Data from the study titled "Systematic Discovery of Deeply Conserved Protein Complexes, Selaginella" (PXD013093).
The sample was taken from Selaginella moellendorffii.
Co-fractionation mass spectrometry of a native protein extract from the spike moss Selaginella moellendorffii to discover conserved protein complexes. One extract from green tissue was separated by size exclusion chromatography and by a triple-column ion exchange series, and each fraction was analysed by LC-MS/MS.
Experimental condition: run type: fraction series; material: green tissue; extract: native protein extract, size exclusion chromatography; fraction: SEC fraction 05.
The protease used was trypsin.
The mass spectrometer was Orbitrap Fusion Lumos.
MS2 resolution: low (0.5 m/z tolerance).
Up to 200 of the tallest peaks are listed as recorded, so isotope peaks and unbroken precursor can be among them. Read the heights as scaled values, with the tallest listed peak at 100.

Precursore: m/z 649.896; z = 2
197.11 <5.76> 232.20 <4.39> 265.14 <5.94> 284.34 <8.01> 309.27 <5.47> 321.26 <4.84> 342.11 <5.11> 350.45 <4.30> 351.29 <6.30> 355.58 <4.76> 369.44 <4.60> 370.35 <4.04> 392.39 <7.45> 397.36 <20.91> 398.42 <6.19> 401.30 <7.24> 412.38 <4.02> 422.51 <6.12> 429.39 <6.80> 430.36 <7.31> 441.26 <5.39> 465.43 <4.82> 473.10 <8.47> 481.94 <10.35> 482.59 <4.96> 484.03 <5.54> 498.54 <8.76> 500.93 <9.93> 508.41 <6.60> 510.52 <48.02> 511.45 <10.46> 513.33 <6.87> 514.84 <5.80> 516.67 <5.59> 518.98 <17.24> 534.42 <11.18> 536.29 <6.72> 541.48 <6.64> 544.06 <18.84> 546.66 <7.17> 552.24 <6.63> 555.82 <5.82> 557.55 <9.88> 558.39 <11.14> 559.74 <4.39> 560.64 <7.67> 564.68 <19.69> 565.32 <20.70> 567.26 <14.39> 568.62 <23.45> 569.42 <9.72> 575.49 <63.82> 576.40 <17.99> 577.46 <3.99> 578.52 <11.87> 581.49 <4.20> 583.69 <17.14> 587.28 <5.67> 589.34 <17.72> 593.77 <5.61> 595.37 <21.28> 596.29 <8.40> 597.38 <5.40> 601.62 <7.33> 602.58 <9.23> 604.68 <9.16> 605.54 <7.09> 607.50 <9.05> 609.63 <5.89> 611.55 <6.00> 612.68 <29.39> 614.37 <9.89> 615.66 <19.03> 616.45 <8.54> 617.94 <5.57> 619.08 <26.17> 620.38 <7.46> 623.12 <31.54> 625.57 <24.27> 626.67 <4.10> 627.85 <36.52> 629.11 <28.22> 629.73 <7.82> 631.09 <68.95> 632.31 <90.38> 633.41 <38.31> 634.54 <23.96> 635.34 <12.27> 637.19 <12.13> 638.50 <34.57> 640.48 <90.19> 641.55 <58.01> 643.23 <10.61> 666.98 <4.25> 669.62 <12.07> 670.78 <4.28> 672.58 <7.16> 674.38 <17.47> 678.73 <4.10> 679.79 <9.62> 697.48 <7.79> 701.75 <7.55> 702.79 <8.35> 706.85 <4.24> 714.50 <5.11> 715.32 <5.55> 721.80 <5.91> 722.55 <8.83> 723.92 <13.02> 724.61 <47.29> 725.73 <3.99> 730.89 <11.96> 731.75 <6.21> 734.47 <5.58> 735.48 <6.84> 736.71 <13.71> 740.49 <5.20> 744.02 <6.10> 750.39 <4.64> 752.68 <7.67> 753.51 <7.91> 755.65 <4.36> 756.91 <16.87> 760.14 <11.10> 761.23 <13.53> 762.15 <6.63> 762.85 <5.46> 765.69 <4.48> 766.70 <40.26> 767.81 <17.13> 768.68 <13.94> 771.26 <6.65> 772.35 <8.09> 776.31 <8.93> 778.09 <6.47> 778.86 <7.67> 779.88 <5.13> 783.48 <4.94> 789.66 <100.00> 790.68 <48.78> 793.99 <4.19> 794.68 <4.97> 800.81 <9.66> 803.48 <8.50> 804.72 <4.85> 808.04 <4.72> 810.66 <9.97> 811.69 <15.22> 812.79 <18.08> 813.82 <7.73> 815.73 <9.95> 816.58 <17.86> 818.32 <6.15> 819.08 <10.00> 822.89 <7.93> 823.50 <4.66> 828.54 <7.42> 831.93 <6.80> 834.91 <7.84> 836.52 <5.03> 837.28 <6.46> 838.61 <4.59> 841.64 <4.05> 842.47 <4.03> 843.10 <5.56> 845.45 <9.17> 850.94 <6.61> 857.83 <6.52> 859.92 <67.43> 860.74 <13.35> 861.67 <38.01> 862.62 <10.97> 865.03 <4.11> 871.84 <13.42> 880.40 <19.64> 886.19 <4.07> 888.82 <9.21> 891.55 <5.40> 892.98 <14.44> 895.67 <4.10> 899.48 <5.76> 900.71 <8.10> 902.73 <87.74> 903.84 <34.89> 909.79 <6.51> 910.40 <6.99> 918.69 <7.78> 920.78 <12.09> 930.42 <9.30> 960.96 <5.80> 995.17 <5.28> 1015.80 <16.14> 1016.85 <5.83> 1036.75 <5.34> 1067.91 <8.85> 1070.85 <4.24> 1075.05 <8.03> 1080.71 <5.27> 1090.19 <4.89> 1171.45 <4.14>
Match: VALLIDVPVFGR (high, 99%)
PTMs: none
Bond coverage: 7 of 11
Precursor neutral mass: 1297.777 Da
Stretches of unproven order: V1-L3, P8-V9, G11-R12
Peaks accounted for: 232.20 y_2 +GR, 575.49 y_5 +PVF, 789.66 y_7 +DV, 902.73 y_8 +I, 1015.80 y_9 +L, 284.34 b_3 +VAL, 397.36 b_4 +L, 510.52 b_5 +I, 625.57 b_6 +D, 724.61 b_7 +V, 920.78 b_9 +PV, 607.50 b_6-H2O, 369.44 a_4, 640.48 p-H2O++, 398.42 b_4 13C, 511.45 b_5 13C, 576.40 y_5 13C, 626.67 b_6 13C, 725.73 b_7 13C, 790.68 y_7 13C, 903.84 y_8 13C, 1016.85 y_9 13C